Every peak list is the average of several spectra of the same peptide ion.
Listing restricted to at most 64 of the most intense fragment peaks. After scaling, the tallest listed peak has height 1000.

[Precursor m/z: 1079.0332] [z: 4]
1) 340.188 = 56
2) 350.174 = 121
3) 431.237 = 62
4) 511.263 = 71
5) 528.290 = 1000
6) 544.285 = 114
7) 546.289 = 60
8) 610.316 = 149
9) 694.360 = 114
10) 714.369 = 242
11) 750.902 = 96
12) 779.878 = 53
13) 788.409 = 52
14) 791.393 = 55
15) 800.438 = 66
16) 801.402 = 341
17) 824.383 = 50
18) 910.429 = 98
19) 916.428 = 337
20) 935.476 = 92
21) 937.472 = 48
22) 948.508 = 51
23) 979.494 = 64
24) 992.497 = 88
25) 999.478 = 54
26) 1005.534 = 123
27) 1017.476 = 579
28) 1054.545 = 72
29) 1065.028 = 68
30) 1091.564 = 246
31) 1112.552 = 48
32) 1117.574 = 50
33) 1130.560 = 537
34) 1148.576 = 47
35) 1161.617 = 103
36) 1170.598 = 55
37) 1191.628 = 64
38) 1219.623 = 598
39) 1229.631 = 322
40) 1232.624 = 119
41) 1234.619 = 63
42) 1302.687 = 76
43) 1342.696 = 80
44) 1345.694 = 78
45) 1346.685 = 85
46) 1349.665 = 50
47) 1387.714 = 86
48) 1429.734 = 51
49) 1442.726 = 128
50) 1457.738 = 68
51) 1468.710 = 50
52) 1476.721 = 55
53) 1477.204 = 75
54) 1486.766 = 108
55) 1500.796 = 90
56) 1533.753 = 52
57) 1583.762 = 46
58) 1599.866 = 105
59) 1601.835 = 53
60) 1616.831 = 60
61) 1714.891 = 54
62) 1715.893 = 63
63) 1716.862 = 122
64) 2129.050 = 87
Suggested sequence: AGSATRPFFGVQPALVDNEGN[Deamidated]PLEGATEGSLVITDSWPGQAR (fair, 80%) or AGSATRPFFGVQPALVDN[Deamidated]EGNPLEGATEGSLVITDSWPGQAR (speculative, 15%)
Positional isomers that this scan does not fully resolve.
From protein: Acetyl-coenzyme A synthetase (acs, P27550) | Location: 434-475 | Taxon: Escherichia coli
Annotation, assuming the first: 340.188 [internal PLE] | 431.237 [y4+] | 511.263 [y5-NH3+] | 528.290 [y5+] | 544.285 [b6+] | 546.289 [b11++] | 610.316 [b12++] | 694.360 [b14++] | 714.369 [y6+] | 750.902 [b15++] | 788.409 [b8+] | 800.438 [b16++] | 801.402 [y7+] | 916.428 [y8+] | 935.476 [b9+] | 979.494 [b19++] | 992.497 [b10+] | 1017.476 [y9+] | 1091.564 [b11+] | 1112.552 [y10-H2O+] | 1130.560 [y10+] | 1191.628 [a12+] | 1219.623 [b12+] | 1229.631 [y11+] | 1349.665 [b27++] | 1387.714 [b14+] | 1429.734 [y13+] | 1477.204 [b30-H2O++] | 1486.766 [y14+] | 1500.796 [b15+] | 1533.753 [b31-H2O++] | 1583.762 [b32-NH3++] | 1599.866 [b16+] | 1714.891 [b17+] | 1715.893 [b17+ isotope] | 1716.862 [y16+]

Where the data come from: organism=Escherichia coli. Fragmentation type: HCD.